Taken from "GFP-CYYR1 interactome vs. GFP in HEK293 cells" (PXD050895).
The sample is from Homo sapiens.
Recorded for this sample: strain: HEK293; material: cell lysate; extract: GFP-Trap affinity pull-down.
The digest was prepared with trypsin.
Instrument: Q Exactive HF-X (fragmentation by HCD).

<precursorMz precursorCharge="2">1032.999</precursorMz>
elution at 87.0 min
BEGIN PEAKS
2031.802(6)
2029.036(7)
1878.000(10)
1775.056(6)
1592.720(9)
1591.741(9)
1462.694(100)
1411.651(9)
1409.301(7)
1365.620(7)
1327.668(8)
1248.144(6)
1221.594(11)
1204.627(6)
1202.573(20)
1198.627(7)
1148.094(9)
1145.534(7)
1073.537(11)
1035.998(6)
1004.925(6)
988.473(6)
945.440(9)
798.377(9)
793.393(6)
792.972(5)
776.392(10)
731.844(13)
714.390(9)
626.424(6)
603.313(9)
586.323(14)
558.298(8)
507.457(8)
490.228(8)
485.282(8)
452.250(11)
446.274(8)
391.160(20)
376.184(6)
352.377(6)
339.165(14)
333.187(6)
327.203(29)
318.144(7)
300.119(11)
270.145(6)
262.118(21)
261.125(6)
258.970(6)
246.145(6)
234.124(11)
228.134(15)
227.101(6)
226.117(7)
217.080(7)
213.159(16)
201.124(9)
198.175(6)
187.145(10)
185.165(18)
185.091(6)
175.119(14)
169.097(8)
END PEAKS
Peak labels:
- 175.119: y1
- 333.187: y3
- 798.377: y8
- 945.440: y9
- 1202.573: y12
- 1365.620: y13
- 1462.694: y14
- 731.844: y14²⁺
- 1591.741: y15
- 213.159: b2
- 327.203: b3
- 603.313: b5
- 185.165: a2
- 318.144: int. PYG
- 391.160: int. NFE
ID: VLNFEPYGLSFSSSGFTGR
Chance of being right: 0.99
Modifications: none | Chemical formula: C95H137N23O29 | Matched intensity: 41% | Bond coverage: 10 of 18 | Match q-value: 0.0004 | From protein: AP-4 complex subunit epsilon-1 (AP4E1, Q9UPM8) | Protein positions: 656-674 | Protein's organism: Homo sapiens